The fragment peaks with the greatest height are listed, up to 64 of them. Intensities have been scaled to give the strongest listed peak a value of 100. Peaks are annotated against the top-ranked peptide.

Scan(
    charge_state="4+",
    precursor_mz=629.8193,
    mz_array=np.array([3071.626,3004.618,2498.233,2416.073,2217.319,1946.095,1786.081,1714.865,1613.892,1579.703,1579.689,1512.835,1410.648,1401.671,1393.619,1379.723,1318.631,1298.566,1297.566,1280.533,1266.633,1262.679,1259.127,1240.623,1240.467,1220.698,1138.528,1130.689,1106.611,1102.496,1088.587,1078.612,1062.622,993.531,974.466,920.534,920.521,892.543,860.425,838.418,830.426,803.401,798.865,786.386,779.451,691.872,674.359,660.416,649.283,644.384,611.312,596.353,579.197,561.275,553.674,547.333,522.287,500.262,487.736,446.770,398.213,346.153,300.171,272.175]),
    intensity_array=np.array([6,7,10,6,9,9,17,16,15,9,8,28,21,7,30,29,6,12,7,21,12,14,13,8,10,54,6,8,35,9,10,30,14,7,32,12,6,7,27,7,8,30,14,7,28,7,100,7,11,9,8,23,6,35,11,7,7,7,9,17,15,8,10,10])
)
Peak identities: 272.175 [int. LW-CO], 300.171 [int. LW], 398.213 [y3], 487.736 [y8^2], 547.333 [b4], 561.275 [y4], 644.384 [b5], 649.283 [y10^2], 674.359 [y5], 798.865 [y12^2], 803.401 [y6], 860.425 [y7], 892.543 [a7], 920.534 [b7], 974.466 [y8], 1078.612 [a8], 1106.611 [b8], 1280.533 [y10-NH3], 1297.566 [y10], 1379.723 [b10], 1393.619 [y11-NH3], 1410.648 [y11], 1579.703 [y12-NH3]
Best candidate: VRKYPYLWLC(cam)YNGEIYNHK
Conf.: confident
Other possibilities: n/a
Theoretical neutral mass: 2515.2471 Da
Precursor mass error: +0.4 ppm
Bond coverage: 12 of 18
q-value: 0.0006
Organism: Mus musculus
Precursor neutral mass: 2515.248 Da

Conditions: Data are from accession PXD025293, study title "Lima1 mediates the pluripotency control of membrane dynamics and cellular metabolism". Organism(s): Mus musculus. Sample details: treatment: proximity-dependent biotinylation of Lima1 interactors; extract: anti-biotin antibody enrichment of biotinylated peptides. For digestion, trypsin was used. Instrument | timsTOF Pro. Processing: isotope clusters collapsed and converted to charge 1; other peaks left as measured.